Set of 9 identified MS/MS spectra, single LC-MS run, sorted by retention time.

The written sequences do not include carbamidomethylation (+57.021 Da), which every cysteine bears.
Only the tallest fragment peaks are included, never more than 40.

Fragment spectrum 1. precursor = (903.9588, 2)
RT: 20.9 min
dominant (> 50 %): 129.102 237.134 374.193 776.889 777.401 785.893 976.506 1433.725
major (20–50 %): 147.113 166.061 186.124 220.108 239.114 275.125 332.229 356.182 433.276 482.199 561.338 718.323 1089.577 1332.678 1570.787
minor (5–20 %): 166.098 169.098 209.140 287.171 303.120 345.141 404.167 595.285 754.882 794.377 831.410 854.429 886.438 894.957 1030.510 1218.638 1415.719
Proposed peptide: VHHTNEIAQSEGATGKK
Match confidence: 99%
Fragment annotation:
m/z 129.10: y1-H2O+
m/z 147.11: y1+
m/z 186.12: internal GK
m/z 209.14: a2+
m/z 237.13: b2+
m/z 239.11: internal HT
m/z 275.13: internal HH
m/z 287.17: internal TGK
m/z 332.23: y3+
m/z 345.14: internal TNE
m/z 356.18: b3-H2O+
m/z 374.19: b3+
m/z 433.28: y4+
m/z 482.20: internal HTNE
m/z 561.34: y6+
m/z 718.32: b6+
m/z 776.89: y15-H2O++
m/z 777.40: y8+
m/z 785.89: y15++
m/z 831.41: b7+
m/z 854.43: y16++
m/z 894.96: parent-H2O++
m/z 976.51: y10+
m/z 1030.51: b9+
m/z 1089.58: y11+
m/z 1218.64: y12+
m/z 1332.68: y13+
m/z 1415.72: y14-H2O+
m/z 1433.73: y14+
m/z 1570.79: y15+

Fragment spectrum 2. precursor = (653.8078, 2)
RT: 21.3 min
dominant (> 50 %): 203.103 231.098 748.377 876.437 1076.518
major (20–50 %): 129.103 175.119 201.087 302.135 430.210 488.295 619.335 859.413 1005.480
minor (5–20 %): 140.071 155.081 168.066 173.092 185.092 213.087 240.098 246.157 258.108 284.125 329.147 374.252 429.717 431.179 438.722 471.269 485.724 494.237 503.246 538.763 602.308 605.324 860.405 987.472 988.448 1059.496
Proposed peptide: TEAEQEMNKAR
Match confidence: 99%
Fragment annotation:
m/z 173.09: internal EA-CO
m/z 175.12: y1+
m/z 201.09: internal EA
m/z 203.10: a2+
m/z 213.09: b2-H2O+
m/z 231.10: b2+
m/z 240.10: internal EQ-H2O
m/z 246.16: y2+
m/z 258.11: internal EQ
m/z 284.13: b3-H2O+
m/z 302.14: b3+
m/z 329.15: internal AEQ
m/z 374.25: y3+
m/z 429.72: y7-H2O++
m/z 430.21: y7-NH3++
m/z 431.18: b4+
m/z 438.72: y7++
m/z 471.27: y4-NH3+
m/z 488.30: y4+
m/z 494.24: y8-H2O++
m/z 503.25: y8++
m/z 538.76: y9++
m/z 602.31: y5-NH3+
m/z 619.34: y5+
m/z 748.38: y6+
m/z 859.41: y7-NH3+
m/z 876.44: y7+
m/z 987.47: y8-H2O+
m/z 988.45: y8-NH3+
m/z 1005.48: y8+
m/z 1059.50: y9-NH3+
m/z 1076.52: y9+

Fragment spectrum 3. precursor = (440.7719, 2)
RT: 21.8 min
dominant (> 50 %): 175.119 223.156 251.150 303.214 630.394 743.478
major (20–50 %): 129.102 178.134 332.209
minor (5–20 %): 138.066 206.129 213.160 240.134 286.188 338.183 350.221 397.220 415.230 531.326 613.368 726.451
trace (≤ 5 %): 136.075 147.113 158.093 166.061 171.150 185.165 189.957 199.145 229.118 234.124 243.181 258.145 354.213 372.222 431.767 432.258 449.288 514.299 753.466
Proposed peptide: HLVVEKR
Match confidence: 99%
Fragment annotation:
m/z 158.09: y1-NH3+
m/z 171.15: internal VV-CO
m/z 175.12: y1+
m/z 185.17: internal LV-CO
m/z 199.15: internal VV
m/z 213.16: internal LV
m/z 223.16: a2+
m/z 229.12: internal VE
m/z 240.13: internal EK-H2O
m/z 251.15: b2+
m/z 258.15: internal EK
m/z 286.19: y2-NH3+
m/z 303.21: y2+
m/z 332.21: b3-H2O+
m/z 350.22: b3+
m/z 415.23: y3-NH3+
m/z 431.77: parent-H2O++
m/z 432.26: y3+
m/z 449.29: b4+
m/z 514.30: y4-NH3+
m/z 531.33: y4+
m/z 613.37: y5-NH3+
m/z 630.39: y5+
m/z 726.45: y6-NH3+
m/z 743.48: y6+

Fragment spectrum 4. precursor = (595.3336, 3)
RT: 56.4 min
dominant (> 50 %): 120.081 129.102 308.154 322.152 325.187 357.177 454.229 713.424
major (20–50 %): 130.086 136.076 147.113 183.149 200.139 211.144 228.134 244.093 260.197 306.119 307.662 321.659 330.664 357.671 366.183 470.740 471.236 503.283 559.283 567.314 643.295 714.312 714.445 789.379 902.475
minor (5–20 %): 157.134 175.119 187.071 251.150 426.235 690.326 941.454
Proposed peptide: QGHLSHAINIPLNEIK
Match confidence: 90%
Fragment annotation:
m/z 129.10: y1-H2O+
m/z 130.09: y1-NH3+
m/z 147.11: y1+
m/z 183.15: internal IP-CO
m/z 200.14: internal IN-CO
m/z 211.14: internal IP
m/z 228.13: internal IN
m/z 244.09: internal NE
m/z 251.15: internal HL
m/z 260.20: y2+
m/z 306.12: b3-NH3+
m/z 321.66: b6-H2O++
m/z 322.15: b6-NH3++
m/z 325.19: internal NIP
m/z 330.66: b6++
m/z 357.18: b7-H2O++
m/z 357.67: b7-NH3++
m/z 366.18: b7++
m/z 454.23: internal PLNE
m/z 470.74: b9-H2O++
m/z 471.24: b9-NH3++
m/z 503.28: y4+
m/z 567.31: internal PLNEI
m/z 643.30: b6-NH3+
m/z 713.42: y6+
m/z 941.45: b9-NH3+

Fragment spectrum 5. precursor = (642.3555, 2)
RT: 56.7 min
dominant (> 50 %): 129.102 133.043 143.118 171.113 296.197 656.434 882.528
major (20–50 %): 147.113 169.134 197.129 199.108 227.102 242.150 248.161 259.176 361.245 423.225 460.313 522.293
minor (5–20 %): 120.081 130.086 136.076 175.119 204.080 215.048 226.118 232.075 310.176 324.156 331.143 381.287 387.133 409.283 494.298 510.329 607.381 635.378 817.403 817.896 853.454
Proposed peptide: GLACPEPVVLTK
Match confidence: 99%
Fragment annotation:
m/z 129.10: y1-H2O+
m/z 130.09: y1-NH3+
m/z 133.04: imm C(cam)
m/z 143.12: a2+
m/z 147.11: y1+
m/z 169.13: internal PV-CO
m/z 171.11: b2+
m/z 197.13: internal PV
m/z 199.11: internal PE-CO
m/z 204.08: internal AC-CO
m/z 227.10: internal PE
m/z 232.08: internal AC
m/z 242.15: b3+
m/z 248.16: y2+
m/z 296.20: internal PVV
m/z 324.16: internal PEP
m/z 361.25: y3+
m/z 387.13: internal CPE
m/z 409.28: internal PVVL
m/z 423.23: internal PEPV
m/z 460.31: y4+
m/z 510.33: internal PVVLT
m/z 522.29: internal PEPVV
m/z 635.38: internal PEPVVL
m/z 656.43: y6+
m/z 882.53: y8+

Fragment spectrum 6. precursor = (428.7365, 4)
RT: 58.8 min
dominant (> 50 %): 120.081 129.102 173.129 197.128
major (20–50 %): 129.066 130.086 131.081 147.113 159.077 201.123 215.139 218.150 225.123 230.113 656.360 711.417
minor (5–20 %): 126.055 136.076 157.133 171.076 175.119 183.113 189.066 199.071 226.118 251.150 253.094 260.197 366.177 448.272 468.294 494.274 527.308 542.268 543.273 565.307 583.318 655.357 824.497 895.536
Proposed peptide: ELESSLSAALKDHIAK
Match confidence: 99%
Fragment annotation:
m/z 129.10: y1-H2O+
m/z 130.09: y1-NH3+
m/z 147.11: y1+
m/z 201.12: y2-NH3+
m/z 215.14: a2+
m/z 218.15: y2+
m/z 225.12: b2-H2O+
m/z 230.11: internal SAA
m/z 366.18: internal DHI
m/z 448.27: y8++
m/z 468.29: y4+
m/z 494.27: internal LKDH
m/z 527.31: y10++
m/z 565.31: b11++
m/z 583.32: y5+
m/z 711.42: y6+
m/z 824.50: y7+
m/z 895.54: y8+

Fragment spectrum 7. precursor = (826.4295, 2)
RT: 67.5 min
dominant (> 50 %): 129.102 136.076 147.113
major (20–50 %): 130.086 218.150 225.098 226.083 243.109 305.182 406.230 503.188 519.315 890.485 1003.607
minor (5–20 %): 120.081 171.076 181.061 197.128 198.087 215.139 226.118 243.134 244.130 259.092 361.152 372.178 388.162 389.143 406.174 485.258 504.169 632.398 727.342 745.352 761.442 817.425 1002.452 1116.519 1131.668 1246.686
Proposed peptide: QNYDKLEEILTSAK
Match confidence: 99%
Fragment annotation:
m/z 129.10: y1-H2O+
m/z 130.09: y1-NH3+
m/z 136.08: imm Y
m/z 147.11: y1+
m/z 197.13: internal LT-H2O
m/z 215.14: internal LT
m/z 218.15: y2+
m/z 225.10: b2-H2O+
m/z 226.08: b2-NH3+
m/z 243.11: b2+
m/z 243.13: internal LE
m/z 244.13: internal DK
m/z 259.09: internal EE
m/z 305.18: y3+
m/z 372.18: internal LEE
m/z 388.16: b3-H2O+
m/z 389.14: b3-NH3+
m/z 406.17: b3+
m/z 406.23: y4+
m/z 485.26: internal LEEI
m/z 503.19: b4-H2O+
m/z 504.17: b4-NH3+
m/z 519.32: y5+
m/z 632.40: y6+
m/z 745.35: b6-NH3+
m/z 761.44: y7+
m/z 817.43: parent-H2O++
m/z 890.49: y8+
m/z 1002.45: b8-H2O+
m/z 1116.52: b9-NH3+
m/z 1131.67: y10+
m/z 1246.69: y11+

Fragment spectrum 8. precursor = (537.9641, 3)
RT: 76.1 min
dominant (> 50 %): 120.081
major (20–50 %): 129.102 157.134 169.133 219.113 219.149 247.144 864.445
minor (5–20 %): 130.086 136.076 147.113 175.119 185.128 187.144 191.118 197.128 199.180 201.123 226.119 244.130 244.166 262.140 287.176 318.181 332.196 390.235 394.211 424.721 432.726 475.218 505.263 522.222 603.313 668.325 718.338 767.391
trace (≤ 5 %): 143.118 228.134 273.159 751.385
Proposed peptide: LAFVFAVPVYDKDK
Match confidence: 99%
Fragment annotation:
m/z 120.08: imm F
m/z 129.10: y1-H2O+
m/z 130.09: y1-NH3+
m/z 136.08: imm Y
m/z 147.11: y1+
m/z 157.13: a2+
m/z 169.13: internal VP-CO
m/z 185.13: b2+
m/z 191.12: internal AF-CO
m/z 197.13: internal VP
m/z 219.11: internal AF
m/z 219.15: internal FV-CO
m/z 244.13: y2-H2O+
m/z 247.14: internal FV
m/z 262.14: y2+
m/z 318.18: internal AFV
m/z 332.20: b3+
m/z 390.24: y3+
m/z 394.21: internal FVF
m/z 432.73: y7++
m/z 475.22: internal PVYD
m/z 505.26: y4+
m/z 522.22: internal YDKD
m/z 603.31: internal PVYDK
m/z 668.33: y5+
m/z 718.34: internal PVYDKD
m/z 767.39: y6+
m/z 864.45: y7+

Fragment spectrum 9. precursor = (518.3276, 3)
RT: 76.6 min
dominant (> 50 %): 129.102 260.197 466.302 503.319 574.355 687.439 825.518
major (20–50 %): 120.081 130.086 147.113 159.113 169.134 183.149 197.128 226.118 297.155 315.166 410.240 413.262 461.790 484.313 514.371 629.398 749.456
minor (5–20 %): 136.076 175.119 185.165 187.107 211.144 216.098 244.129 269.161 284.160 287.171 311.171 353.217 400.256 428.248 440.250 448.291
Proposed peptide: ELKLPVSVLAGSVIK
Match confidence: 90%
Fragment annotation:
m/z 129.10: y1-H2O+
m/z 130.09: y1-NH3+
m/z 147.11: y1+
m/z 216.10: internal AGS
m/z 226.12: internal GSV-H2O
m/z 244.13: internal GSV
m/z 260.20: y2+
m/z 284.16: internal PVS
m/z 315.17: internal AGSV
m/z 353.22: b3-H2O+
m/z 466.30: b4-H2O+
m/z 484.31: b4+
m/z 503.32: y5+
m/z 574.36: y6+
m/z 687.44: y7+
m/z 749.46: b7-H2O+

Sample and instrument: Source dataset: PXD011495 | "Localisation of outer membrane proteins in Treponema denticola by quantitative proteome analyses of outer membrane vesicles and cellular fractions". The biological source of the sample is Treponema denticola ATCC 35405. Sample conditions: strain: ATCC 35405. Cleavage enzyme: trypsin. Spectra from Q Exactive.